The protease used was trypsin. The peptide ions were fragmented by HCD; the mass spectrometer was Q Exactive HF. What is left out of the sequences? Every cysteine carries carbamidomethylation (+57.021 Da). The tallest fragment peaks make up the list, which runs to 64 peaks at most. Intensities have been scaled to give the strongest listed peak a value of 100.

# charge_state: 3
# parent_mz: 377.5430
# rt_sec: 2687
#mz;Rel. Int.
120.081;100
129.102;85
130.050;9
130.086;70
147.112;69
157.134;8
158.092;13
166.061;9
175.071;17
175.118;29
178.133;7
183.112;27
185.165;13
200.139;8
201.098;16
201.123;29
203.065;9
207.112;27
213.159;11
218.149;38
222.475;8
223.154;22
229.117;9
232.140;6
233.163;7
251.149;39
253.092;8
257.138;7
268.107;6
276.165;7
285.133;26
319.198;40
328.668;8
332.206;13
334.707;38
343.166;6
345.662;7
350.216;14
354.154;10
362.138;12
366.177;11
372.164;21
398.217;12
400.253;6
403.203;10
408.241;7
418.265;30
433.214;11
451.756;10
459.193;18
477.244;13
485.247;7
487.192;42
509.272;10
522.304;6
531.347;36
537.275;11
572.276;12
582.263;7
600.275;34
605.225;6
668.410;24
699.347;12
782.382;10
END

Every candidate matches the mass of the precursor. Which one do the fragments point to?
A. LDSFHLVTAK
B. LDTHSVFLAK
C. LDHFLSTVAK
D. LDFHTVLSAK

A, which is LDSFHLVTAK. Match counts for b and y ions: 12 for A, 5 for B, 7 for C and 6 for D.

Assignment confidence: 99%
Assignments:
ion	m/z
immonium F	120.081
y1-H2O+	129.102
y1-NH3+	130.086
y1+	147.112
internal DS-CO	175.071
internal LV-CO	185.165
y2-H2O+	200.139
a2+	201.123
internal DS	203.065
internal LV	213.159
y2+	218.149
internal HL-CO	223.154
b2+	229.117
internal HL	251.149
internal FH-CO	257.138
internal FH	285.133
y3+	319.198
y6++	334.707
internal HLV	350.216
internal SFH-H2O	354.154
internal SFH	372.164
internal FHL	398.217
y4-H2O+	400.253
y7++	408.241
y4+	418.265
y8++	451.756
internal SFHL	485.247
internal DSFH	487.192
y9++	509.272
y5+	531.347
a5+	572.276
b5-H2O+	582.263
b5+	600.275
y6+	668.410